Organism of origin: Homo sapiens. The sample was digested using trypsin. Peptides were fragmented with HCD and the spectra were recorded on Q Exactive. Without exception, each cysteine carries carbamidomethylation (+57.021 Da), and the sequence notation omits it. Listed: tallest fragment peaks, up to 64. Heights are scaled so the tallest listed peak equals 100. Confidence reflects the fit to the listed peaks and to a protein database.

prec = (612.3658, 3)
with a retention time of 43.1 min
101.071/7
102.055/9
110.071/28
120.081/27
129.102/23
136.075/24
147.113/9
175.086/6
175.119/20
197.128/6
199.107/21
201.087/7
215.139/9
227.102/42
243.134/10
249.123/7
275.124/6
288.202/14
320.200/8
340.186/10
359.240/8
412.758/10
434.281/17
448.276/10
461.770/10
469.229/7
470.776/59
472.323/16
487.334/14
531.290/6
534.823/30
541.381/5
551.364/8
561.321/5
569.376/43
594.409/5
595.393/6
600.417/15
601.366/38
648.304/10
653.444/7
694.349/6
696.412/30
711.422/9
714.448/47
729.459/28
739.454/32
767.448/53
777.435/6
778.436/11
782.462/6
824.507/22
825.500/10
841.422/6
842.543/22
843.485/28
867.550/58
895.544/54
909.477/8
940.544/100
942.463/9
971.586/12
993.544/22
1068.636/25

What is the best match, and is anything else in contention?
KRALIAGGGAPEIELALR, probability 99%

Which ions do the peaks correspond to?
immonium E = 102.055, y_1 = 175.119, int. PE-CO = 199.107, int. EI-CO = 215.139, int. PE = 227.102, int. EI = 243.134, y_2 = 288.202, int. PEI = 340.186, y_3 = 359.240, b_9(2+) = 412.758, b_10(2+) = 448.276, y_8-H2O(2+) = 461.770, int. PEIE = 469.229, y_8(2+) = 470.776, y_4 = 472.323, b_12(2+) = 561.321, y_5 = 601.366, b_6 = 653.444, y_6 = 714.448, b_9 = 824.507, y_7 = 843.485, a_10 = 867.550, b_10 = 895.544, y_8 = 940.544

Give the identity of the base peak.
Peak m/z 940.544 -> y_8: the last 8 residues (PEIELALR), charge 1+.

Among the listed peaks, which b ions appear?
b6, b9, b10 and b12.

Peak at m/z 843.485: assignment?
The annotation at m/z 843.485 is y_7, which stands for the last 7 residues (EIELALR), charge 1+.

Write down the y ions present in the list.
y1, y2, y3, y4, y5, y6, y7 and y8.